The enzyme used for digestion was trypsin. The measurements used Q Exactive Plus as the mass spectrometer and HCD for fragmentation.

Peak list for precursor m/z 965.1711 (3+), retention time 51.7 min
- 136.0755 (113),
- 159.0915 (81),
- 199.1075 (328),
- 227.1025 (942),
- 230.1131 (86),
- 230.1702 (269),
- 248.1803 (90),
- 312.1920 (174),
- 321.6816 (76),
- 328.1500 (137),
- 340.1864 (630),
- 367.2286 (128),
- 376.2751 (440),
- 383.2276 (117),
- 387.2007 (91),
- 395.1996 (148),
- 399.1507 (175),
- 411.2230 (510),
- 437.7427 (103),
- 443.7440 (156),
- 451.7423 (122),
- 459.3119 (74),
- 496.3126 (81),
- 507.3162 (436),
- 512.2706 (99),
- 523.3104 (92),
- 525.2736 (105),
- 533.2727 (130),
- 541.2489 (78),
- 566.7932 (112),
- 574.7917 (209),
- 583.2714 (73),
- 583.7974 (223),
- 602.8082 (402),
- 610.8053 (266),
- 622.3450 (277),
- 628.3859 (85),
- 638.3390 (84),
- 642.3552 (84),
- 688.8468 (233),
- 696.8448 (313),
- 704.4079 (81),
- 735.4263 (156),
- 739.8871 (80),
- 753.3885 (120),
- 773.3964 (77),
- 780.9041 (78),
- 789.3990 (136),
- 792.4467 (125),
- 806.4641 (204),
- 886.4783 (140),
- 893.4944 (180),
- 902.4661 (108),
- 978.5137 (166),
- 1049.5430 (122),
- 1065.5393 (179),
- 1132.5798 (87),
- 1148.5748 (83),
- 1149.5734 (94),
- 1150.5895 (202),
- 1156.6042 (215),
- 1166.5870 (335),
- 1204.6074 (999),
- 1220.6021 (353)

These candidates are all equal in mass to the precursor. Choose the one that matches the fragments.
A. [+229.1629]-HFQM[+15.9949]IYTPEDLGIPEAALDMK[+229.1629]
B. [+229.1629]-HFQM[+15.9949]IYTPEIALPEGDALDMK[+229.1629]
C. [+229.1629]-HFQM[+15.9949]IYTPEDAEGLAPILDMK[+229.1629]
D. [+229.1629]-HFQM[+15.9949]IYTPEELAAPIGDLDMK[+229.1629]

Candidate B.

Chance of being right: 99%
Assigned peaks: {"376.2751": "y1+", "507.3162": "y2+", "622.3450": "y3+", "735.4263": "y4+", "806.4641": "y5+", "978.5137": "y7+", "1204.6074": "y9+", "602.8082": "y9++", "367.2286": "b1+", "642.3552": "b3+", "321.6816": "b3++", "789.3990": "b4+", "395.1996": "b4++", "451.7423": "b5++", "1065.5393": "b6+", "533.2727": "b6++", "1166.5870": "b7+", "583.7974": "b7++", "696.8448": "b9++", "753.3885": "b10++", "1148.5748": "b7-H2O+", "574.7917": "b7-H2O++", "199.1075": "TP internal", "227.1025": "PE internal", "328.1500": "TPE internal", "340.1864": "PEI internal", "399.1507": "PEGD internal", "411.2230": "PEIA internal", "583.2714": "PEGDAL internal", "136.0755": "immonium Y", "230.1702": "intact tag", "1149.5734": "b7-H2O+ M+1"}